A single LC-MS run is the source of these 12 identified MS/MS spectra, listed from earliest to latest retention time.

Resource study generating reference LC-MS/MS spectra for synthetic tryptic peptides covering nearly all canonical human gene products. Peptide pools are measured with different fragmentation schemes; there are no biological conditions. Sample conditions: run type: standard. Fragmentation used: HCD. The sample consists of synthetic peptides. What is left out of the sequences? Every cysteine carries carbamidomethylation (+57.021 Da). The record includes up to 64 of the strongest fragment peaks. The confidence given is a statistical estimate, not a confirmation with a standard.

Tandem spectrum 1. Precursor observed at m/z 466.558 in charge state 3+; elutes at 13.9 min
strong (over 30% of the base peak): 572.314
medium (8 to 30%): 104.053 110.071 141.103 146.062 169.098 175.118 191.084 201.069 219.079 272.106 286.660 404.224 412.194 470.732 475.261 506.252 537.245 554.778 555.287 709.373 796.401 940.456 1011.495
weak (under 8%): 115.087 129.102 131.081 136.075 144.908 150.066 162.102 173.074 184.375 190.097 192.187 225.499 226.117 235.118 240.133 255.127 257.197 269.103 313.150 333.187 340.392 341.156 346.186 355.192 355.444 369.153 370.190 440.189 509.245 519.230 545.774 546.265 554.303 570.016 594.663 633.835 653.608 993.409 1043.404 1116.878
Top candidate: MSAPAGSSHPAASAR (99%)
Molecular formula: C56H92N20O20S
Bonds covered: 11 of 14
Observed mass: 1396.652 Da
Ions assigned:
- y1 +R, 175.118
- y3 +SA, 333.187
- y4 +A, 404.224
- y5 +A, 475.261
- y6 +P, 572.314
- y6 2+, 286.660
- y7 +H, 709.373
- y7 2+, 355.192
- y8 +S, 796.401
- y10 +GS, 940.456
- y10 2+, 470.732
- y11 +A, 1011.495
- y11 2+, 506.252
- y12 2+ +P, 554.778
- b2 +MS, 219.079
- y6-H2O, 554.303
- y6-NH3, 555.287
- y7-H2O 2+, 346.186
- y12-H2O 2+, 545.774
- y12-NH3 2+, 546.265
- b2-H2O, 201.069
- b3-H2O, 272.106
- a2, 191.084
- internal AP-CO, 141.103
- internal AP, 169.098
- internal PAG, 226.117
- internal HP, 235.118
- internal APA, 240.133
- internal PAGS, 313.150
- internal GSSH, 369.153
- imm M, 104.053
- imm H, 110.071

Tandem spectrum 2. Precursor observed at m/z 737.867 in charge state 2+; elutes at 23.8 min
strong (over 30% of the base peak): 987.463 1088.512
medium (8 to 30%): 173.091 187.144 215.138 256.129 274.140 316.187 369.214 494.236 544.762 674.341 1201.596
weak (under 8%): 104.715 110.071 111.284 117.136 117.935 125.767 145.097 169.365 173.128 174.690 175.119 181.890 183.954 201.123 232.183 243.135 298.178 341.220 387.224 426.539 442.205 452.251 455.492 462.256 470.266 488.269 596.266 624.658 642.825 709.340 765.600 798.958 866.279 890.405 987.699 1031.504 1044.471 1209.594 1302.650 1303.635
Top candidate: TATITPSENTHFR (99%)
Molecular formula: C63H99N19O22
Bonds covered: 7 of 12
Observed mass: 1473.719 Da
Ions assigned:
- y1 +R, 175.119
- y5, 674.341
- y7 +SE, 890.405
- y8 +P, 987.463
- y8 2+, 494.236
- y9 +T, 1088.512
- y9 2+, 544.762
- y10 +I, 1201.596
- y11 +T, 1302.650
- b2 +TA, 173.091
- b3 +T, 274.140
- b4 +I, 387.224
- b5 +T, 488.269
- y11-H2O 2+, 642.825
- b3-H2O, 256.129
- b4-H2O, 369.214
- b5-H2O, 470.266
- a2, 145.097
- internal TI-CO, 187.144
- internal TI, 215.138
- internal TIT-H2O, 298.178
- internal TIT, 316.187
- imm H, 110.071

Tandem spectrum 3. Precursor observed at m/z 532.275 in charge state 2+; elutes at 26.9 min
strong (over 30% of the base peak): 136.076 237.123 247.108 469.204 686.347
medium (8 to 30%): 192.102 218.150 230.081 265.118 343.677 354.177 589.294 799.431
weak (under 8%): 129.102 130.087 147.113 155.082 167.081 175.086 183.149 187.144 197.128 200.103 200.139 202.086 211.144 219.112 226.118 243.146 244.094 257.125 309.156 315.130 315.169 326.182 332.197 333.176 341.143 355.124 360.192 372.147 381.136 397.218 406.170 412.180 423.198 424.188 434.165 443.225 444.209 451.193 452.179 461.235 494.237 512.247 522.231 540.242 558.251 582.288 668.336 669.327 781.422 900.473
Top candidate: YTLPGAQDAK (99%)
Molecular formula: C47H74N12O16
Bonds covered: 8 of 9
Observed mass: 1062.535 Da
Ions assigned:
- y1 +K, 147.113
- y2 +A, 218.150
- y3 +D, 333.176
- y4 +Q, 461.235
- y6 +GA, 589.294
- y7 +P, 686.347
- y7 2+, 343.677
- y8 +L, 799.431
- y9 +T, 900.473
- b2 +YT, 265.118
- y1-H2O, 129.102
- y1-NH3, 130.087
- y2-H2O, 200.139
- y3-H2O, 315.169
- y4-H2O, 443.225
- y4-NH3, 444.209
- y7-H2O, 668.336
- y8-H2O, 781.422
- b2-H2O, 247.108
- b3-H2O, 360.192
- a2, 237.123
- internal PG, 155.082
- internal LP-CO, 183.149
- internal AQ, 200.103
- internal LP, 211.144
- internal PGA, 226.118
- internal QD, 244.094
- internal GAQ, 257.125
- internal AQD, 315.130
- internal PGAQ, 354.177
- internal PGAQD, 469.204
- internal PGAQDA, 540.242
- imm Y, 136.076

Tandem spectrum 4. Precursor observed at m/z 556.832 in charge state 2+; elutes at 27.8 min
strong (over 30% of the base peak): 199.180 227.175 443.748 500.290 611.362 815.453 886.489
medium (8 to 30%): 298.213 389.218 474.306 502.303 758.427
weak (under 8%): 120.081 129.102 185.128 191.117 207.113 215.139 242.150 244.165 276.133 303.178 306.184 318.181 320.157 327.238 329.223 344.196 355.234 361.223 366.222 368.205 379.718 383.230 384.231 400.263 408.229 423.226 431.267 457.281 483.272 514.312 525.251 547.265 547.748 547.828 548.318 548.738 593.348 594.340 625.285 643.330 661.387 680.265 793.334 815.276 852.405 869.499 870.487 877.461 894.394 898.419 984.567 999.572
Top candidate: ILAGFPNRPK (99%)
Molecular formula: C52H85N15O12
Bonds covered: 8 of 9
Observed mass: 1111.649 Da
Ions assigned:
- y2 +PK, 244.165
- y3 +R, 400.263
- y4 +N, 514.312
- y5 +P, 611.362
- y5 2+, 306.184
- y6 +F, 758.427
- y6 2+, 379.718
- y7 +G, 815.453
- y7 2+, 408.229
- y8 +A, 886.489
- y8 2+, 443.748
- y9 +L, 999.572
- y9 2+, 500.290
- b2 +IL, 227.175
- b3 +A, 298.213
- b4 +G, 355.234
- b5 +F, 502.303
- b8 +PNR, 869.499
- y1-H2O, 129.102
- y5-NH3, 594.340
- a2, 199.180
- a4, 327.238
- a5, 474.306
- prec-H2O 2+, 547.828
- prec-NH3 2+, 548.318
- internal LA, 185.128
- internal LAG, 242.150
- internal AGF, 276.133
- internal PNR, 368.205
- internal LAGF, 389.218
- imm F, 120.081

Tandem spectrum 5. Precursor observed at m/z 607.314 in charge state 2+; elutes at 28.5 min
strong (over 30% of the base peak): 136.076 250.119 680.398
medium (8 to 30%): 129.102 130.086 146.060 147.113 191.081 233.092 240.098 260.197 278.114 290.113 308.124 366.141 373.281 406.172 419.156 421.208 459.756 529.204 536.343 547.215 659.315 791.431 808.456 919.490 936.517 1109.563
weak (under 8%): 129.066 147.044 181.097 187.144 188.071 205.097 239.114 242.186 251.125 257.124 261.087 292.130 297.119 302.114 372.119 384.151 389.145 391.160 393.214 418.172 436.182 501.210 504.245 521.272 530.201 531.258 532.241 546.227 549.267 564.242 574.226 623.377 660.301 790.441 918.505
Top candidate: NYQQGSYIIK (99%)
Molecular formula: C55H84N14O17
Bonds covered: 8 of 9
Observed mass: 1212.613 Da
Ions assigned:
- y1 +K, 147.113
- y2 +I, 260.197
- y3 +I, 373.281
- y4 +Y, 536.343
- y5 +S, 623.377
- y6 +G, 680.398
- y7 +Q, 808.456
- y8 +Q, 936.517
- b2 +NY, 278.114
- b3 +Q, 406.172
- y1-H2O, 129.102
- y1-NH3, 130.086
- y2-H2O, 242.186
- y7-H2O, 790.441
- y7-NH3, 791.431
- y8-H2O, 918.505
- y8-NH3, 919.490
- y8-H2O 2+, 459.756
- b2-NH3, 261.087
- b3-NH3, 389.145
- b5-NH3, 574.226
- a2, 250.119
- internal QQ, 257.124
- internal GSY-H2O, 290.113
- internal YQ, 292.130
- internal GSY, 308.124
- internal GSYI, 421.208
- internal QGSY, 436.182
- imm Y, 136.076

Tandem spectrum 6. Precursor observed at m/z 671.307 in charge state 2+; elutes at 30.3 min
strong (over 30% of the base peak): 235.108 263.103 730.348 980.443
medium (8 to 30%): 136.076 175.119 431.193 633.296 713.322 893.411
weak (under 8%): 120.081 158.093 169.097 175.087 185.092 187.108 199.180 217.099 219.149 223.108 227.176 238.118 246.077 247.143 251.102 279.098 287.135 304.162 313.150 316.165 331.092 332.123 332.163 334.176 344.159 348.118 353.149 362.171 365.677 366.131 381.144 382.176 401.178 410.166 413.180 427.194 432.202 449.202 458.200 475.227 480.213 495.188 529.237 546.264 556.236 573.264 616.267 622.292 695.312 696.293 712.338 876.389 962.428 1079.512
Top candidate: DFVSYPSAGNER (99%)
Molecular formula: C58H84N16O21
Bonds covered: 9 of 11
Observed mass: 1340.599 Da
Ions assigned:
- y1 +R, 175.119
- y2 +E, 304.162
- y4 +GN, 475.227
- y5 +A, 546.264
- y6 +S, 633.296
- y7 +P, 730.348
- y7 2+, 365.677
- y8 +Y, 893.411
- y9 +S, 980.443
- y10 +V, 1079.512
- b2 +DF, 263.103
- b3 +V, 362.171
- b4 +S, 449.202
- y1-NH3, 158.093
- y2-NH3, 287.135
- y3-NH3, 401.178
- y4-NH3, 458.200
- y5-NH3, 529.237
- y6-NH3, 616.267
- y7-H2O, 712.338
- y7-NH3, 713.322
- y8-NH3, 876.389
- y9-H2O, 962.428
- b3-H2O, 344.159
- b4-H2O, 431.193
- a2, 235.108
- a3, 334.176
- internal VS-H2O, 169.097
- internal PS, 185.092
- internal VS, 187.108
- internal FV-CO, 219.149
- internal SY-CO, 223.108
- internal FV, 247.143
- internal SY, 251.102
- internal PSAG, 313.150
- internal PSAGN, 427.194
- internal PSAGNE, 556.236
- imm F, 120.081
- imm Y, 136.076

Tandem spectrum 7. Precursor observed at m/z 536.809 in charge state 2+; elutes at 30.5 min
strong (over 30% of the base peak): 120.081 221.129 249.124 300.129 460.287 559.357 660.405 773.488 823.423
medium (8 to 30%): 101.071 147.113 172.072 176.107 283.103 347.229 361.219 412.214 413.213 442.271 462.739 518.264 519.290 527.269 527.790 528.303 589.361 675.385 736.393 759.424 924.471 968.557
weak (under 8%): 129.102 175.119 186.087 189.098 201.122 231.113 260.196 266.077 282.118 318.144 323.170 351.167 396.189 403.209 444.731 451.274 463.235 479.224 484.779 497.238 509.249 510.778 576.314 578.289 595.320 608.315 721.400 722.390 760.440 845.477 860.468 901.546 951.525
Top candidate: NGQLTVVSVR (99%)
Molecular formula: C45H81N15O15
Bonds covered: 7 of 9
Observed mass: 1071.603 Da
Ions assigned:
- y1 +R, 175.119
- y3 +SV, 361.219
- y4 +V, 460.287
- y5 +V, 559.357
- y6 +T, 660.405
- y7 +L, 773.488
- y8 +Q, 901.546
- y8 2+, 451.274
- b2 +NG, 172.072
- b3 +Q, 300.129
- b4 +L, 413.213
- b3-H2O, 282.118
- b3-NH3, 283.103
- b4-NH3, 396.189
- b5-NH3, 497.238
- b6-H2O, 595.320
- internal GQ, 186.087
- internal TV, 201.122
- imm Q, 101.071

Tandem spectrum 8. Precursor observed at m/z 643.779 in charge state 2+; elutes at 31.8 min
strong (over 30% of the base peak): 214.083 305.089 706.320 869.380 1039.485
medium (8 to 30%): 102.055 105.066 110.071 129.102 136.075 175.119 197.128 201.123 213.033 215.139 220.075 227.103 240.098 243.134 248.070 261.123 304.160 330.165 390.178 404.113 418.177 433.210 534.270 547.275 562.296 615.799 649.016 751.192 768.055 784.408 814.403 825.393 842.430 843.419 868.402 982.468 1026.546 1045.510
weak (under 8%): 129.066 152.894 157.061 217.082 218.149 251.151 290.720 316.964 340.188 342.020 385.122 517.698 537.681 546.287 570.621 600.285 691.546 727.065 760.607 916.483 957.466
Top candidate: SCGIYCLEER (99%)
Molecular formula: C52H83N15O19S2
Bonds covered: 8 of 9
Observed mass: 1285.543 Da
Ions assigned:
- y1 +R, 175.119
- y2 +E, 304.160
- y3 +E, 433.210
- y4 +L, 546.287
- y5 +C, 706.320
- y6 +Y, 869.380
- y7 +I, 982.468
- y8 +G, 1039.485
- b2 +SC, 248.070
- b3 +G, 305.089
- b4 +I, 418.177
- a2, 220.075
- a4, 390.178
- internal LE-CO, 215.139
- internal LE, 243.134
- imm E, 102.055
- imm Y, 136.075

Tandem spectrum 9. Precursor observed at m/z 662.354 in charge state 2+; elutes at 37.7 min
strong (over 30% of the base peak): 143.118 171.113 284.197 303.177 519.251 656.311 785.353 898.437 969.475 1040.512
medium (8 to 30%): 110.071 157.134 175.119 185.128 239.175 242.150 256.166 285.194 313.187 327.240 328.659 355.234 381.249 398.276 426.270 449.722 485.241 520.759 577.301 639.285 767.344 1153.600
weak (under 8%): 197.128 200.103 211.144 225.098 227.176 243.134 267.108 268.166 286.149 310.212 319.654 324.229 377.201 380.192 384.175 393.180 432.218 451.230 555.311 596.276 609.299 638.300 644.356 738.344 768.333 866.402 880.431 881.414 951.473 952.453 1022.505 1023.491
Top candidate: GLLAALEHSEQR (99%)
Molecular formula: C56H94N18O19
Bonds covered: 10 of 11
Observed mass: 1322.693 Da
Ions assigned:
- y1 +R, 175.119
- y2 +Q, 303.177
- y3 +E, 432.218
- y4 +S, 519.251
- y5 +H, 656.311
- y6 +E, 785.353
- y6 2+, 393.180
- y7 +L, 898.437
- y7 2+, 449.722
- y8 +A, 969.475
- y8 2+, 485.241
- y9 +A, 1040.512
- y9 2+, 520.759
- y10 +L, 1153.600
- y10 2+, 577.301
- b2 +GL, 171.113
- b3 +L, 284.197
- b4 +A, 355.234
- b5 +A, 426.270
- y2-NH3, 286.149
- y5-H2O, 638.300
- y5-NH3, 639.285
- y6-H2O, 767.344
- y6-NH3, 768.333
- y6-H2O 2+, 384.175
- y7-H2O, 880.431
- y7-NH3, 881.414
- y8-H2O, 951.473
- y8-NH3, 952.453
- y9-H2O, 1022.505
- y9-NH3, 1023.491
- a2, 143.118
- a4, 327.240
- a5, 398.276
- internal LA-CO, 157.134
- internal LA, 185.128
- internal HS, 225.098
- internal LL, 227.176
- internal LE, 243.134
- internal LAA, 256.166
- internal EH, 267.108
- internal LEH, 380.192
- internal ALEH, 451.230
- imm H, 110.071

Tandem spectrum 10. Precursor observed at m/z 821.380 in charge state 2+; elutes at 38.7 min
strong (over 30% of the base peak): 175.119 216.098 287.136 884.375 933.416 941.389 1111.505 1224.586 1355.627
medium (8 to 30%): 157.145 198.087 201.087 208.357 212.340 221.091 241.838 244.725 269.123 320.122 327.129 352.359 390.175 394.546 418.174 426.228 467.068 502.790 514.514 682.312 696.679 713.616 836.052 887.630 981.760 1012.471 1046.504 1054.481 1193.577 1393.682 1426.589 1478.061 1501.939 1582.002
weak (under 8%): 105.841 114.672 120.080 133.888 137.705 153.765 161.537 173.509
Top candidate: NTAMLGLGSDSEGFSR (99%)
Molecular formula: C67H108N20O26S
Bonds covered: 9 of 15
Observed mass: 1640.745 Da
Ions assigned:
- y1 +R, 175.119
- y6, 682.312
- y8 +SD, 884.375
- y9 +G, 941.389
- y10 +L, 1054.481
- y11 +G, 1111.505
- y12 +L, 1224.586
- y13 +M, 1355.627
- b2 +NT, 216.098
- b3 +A, 287.136
- b4 +M, 418.174
- b2-H2O, 198.087
- b3-H2O, 269.123
- imm F, 120.080

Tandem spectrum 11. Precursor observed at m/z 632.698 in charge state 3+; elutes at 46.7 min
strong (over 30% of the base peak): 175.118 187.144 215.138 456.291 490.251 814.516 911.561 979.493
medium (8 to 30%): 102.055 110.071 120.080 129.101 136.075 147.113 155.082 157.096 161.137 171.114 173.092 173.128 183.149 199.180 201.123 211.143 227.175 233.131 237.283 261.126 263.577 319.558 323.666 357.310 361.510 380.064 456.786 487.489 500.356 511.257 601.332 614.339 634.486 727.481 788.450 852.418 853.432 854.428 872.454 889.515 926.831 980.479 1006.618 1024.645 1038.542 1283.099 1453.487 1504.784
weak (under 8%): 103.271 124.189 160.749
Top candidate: TLVGSGVEELPSNILLVR (90%)
Molecular formula: C84H146N22O27
Bonds covered: 8 of 17
Observed mass: 1895.072 Da
Ions assigned:
- y1 +R, 175.118
- y4 +LLV, 500.356
- y6 +NI, 727.481
- y7 +S, 814.516
- y8 +P, 911.561
- y8 2+, 456.291
- y9 +L, 1024.645
- b2 +TL, 215.138
- b7, 614.339
- y17-NH3 2+, 889.515
- b9-H2O, 854.428
- a2, 187.144
- imm E, 102.055

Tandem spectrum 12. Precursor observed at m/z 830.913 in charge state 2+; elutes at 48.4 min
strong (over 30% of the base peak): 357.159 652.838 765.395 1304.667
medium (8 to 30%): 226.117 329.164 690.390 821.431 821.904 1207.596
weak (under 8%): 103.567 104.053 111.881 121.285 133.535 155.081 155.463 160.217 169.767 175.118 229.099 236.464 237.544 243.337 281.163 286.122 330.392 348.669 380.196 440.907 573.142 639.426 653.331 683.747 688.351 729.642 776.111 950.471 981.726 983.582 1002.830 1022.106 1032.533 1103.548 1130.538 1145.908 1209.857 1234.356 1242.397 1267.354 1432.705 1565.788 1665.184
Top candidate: MPGAPGSLEMGPLTFR (99%)
Molecular formula: C73H117N19O21S2
Bonds covered: 9 of 15
Observed mass: 1659.811 Da
Ions assigned:
- y1 +R, 175.118
- y6, 690.390
- y7 +M, 821.431
- y8 +E, 950.471
- y11 +GSL, 1207.596
- y12 +P, 1304.667
- y12 2+, 652.838
- y13 2+ +A, 688.351
- y14 +G, 1432.705
- y15 2+ +P, 765.395
- b2 +MP, 229.099
- b3 +G, 286.122
- b4 +A, 357.159
- a4, 329.164
- prec-H2O 2+, 821.904
- internal PG, 155.081
- internal PGA, 226.117
- imm M, 104.053